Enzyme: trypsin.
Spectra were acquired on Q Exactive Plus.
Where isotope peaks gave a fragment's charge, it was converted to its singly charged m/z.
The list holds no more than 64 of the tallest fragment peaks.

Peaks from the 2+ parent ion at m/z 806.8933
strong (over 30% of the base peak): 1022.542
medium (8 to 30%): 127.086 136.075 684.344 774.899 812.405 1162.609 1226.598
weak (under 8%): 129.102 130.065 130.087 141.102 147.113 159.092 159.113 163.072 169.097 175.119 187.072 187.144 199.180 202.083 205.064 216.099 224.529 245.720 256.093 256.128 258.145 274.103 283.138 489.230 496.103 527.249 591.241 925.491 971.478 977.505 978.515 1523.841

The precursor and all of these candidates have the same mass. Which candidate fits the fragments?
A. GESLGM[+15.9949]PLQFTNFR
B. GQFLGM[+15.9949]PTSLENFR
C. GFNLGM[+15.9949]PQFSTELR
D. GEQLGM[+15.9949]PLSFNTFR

GESLGM[+15.9949]PLQFTNFR, option A. A count of matched b and y ions gives 9 for A, 1 for B, 2 for C and 3 for D.

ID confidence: 99%
Peak annotations: 175.12 y1, 684.34 y5, 812.41 y6, 925.49 y7, 1022.54 y8, 1226.60 y10, 187.07 b2, 274.10 b3, 591.24 b6, 256.09 b3-H2O, 527.25 b6-CH4SO, 774.90 parent-CH4SO(2+), 205.06 int(GM[+15.9949]), 216.10 int(TN), 258.15 int(SLG)